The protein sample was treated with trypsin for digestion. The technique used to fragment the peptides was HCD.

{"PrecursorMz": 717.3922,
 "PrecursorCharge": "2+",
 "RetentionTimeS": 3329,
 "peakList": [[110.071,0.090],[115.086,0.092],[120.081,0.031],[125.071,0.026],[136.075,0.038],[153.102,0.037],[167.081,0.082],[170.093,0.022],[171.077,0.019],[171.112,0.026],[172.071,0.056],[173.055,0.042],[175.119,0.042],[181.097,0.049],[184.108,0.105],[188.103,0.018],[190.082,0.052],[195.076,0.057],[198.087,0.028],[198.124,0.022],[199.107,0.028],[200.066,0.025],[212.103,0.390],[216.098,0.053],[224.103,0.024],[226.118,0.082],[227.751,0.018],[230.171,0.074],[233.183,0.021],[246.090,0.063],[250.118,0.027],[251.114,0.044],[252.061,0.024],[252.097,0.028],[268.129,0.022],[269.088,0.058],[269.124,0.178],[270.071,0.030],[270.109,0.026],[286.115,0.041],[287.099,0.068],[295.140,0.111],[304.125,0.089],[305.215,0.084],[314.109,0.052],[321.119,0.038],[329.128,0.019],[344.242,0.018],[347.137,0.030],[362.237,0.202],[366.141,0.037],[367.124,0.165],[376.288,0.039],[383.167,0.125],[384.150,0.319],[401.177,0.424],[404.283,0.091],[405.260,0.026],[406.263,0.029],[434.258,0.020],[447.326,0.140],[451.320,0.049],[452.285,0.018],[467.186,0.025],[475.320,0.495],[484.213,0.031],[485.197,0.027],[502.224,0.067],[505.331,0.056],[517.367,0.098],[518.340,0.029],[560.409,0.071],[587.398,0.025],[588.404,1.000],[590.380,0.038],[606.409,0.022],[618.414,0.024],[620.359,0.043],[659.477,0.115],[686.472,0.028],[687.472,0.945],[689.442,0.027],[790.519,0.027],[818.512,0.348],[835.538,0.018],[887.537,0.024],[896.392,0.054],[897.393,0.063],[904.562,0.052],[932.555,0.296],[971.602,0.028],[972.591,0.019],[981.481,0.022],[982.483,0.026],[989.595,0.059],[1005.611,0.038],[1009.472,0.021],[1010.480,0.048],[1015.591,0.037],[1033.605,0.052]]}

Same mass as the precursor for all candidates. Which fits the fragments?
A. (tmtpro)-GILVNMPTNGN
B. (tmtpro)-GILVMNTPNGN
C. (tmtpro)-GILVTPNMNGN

Choose B, (tmtpro)-GILVMNTPNGN.

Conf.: 0.99
Annotation: b3 at 588.404, b4 at 687.472, b2 at 475.320, y4 at 401.177, internal PN at 212.103, b5 at 818.512, y4-NH3 at 384.150, b6 at 932.555, b1 at 362.237, internal PNG at 269.124, a2 at 447.326, y4-H2O at 383.167, a4 at 659.477, internal PN-CO at 184.108, y3 at 304.125, whole tag at 305.215, a3 at 560.409, y3-NH3 at 287.099, y5 at 502.224, internal MN at 246.090, y2-H2O at 172.071, internal NT at 216.098, y2 at 190.082, b7 at 1033.605, a6 at 904.562, internal TP-H2O at 181.097, y2-NH3 at 173.055, y3-H2O at 286.115, a7 at 1005.611, b7-H2O at 1015.591, y5-H2O at 484.213, internal MNT at 347.137, internal NT-H2O at 198.087, internal TP at 199.107, y5-NH3 at 485.197, a5 at 790.519, internal TP-CO at 171.112, internal MNT-H2O at 329.128, internal NT-CO at 188.103